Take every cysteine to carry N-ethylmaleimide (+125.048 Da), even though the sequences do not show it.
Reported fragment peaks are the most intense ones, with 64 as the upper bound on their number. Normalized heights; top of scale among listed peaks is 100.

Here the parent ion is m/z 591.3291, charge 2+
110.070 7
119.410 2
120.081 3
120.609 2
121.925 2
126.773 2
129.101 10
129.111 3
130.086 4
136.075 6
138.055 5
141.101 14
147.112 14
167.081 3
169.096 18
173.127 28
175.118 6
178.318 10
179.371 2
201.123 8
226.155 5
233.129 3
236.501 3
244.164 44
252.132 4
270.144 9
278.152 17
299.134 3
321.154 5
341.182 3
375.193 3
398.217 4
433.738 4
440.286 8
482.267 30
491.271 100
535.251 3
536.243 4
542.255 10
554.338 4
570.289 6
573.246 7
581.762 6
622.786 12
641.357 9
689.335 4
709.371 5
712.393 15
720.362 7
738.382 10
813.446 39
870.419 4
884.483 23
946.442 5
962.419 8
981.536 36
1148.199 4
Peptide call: SLPATASNPVPK
Estimated confidence: 0.99
Modifications: none
Calculated mass: 1180.6452 Da
Share of listed intensity explained: 72%
Neutral mass: 1180.644 Da
Termini: one end was not made by the enzyme
Order not shown by the fragments: S1-L2, S7-N8, P9-V10
Peak labels:
ion	m/z
y(10)++	491.27
y(2)	244.16
y(8)	813.45
y(10)	981.54
y(10)-H2O++	482.27
a(2)	173.13
y(9)	884.48
int(PA)	169.10
y(7)	712.39
y(1)	147.11
int(PA-CO)	141.10
y(1)-H2O	129.10
int(PATASN)	542.26
y(6)	641.36
int(PAT)	270.14
y(4)	440.29
b(2)	201.12
y(2)-H2O	226.16
int(PAT-H2O)	252.13
y(1)-NH3	130.09
y(9)-H2O++	433.74
y(8)-H2O++	398.22
int(PATA)	341.18
int(SNP)	299.13

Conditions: Species listed for the study: Yarrowia lipolytica and Rhodotorula toruloides. Cleavage enzyme: trypsin. Fragmentation: HCD.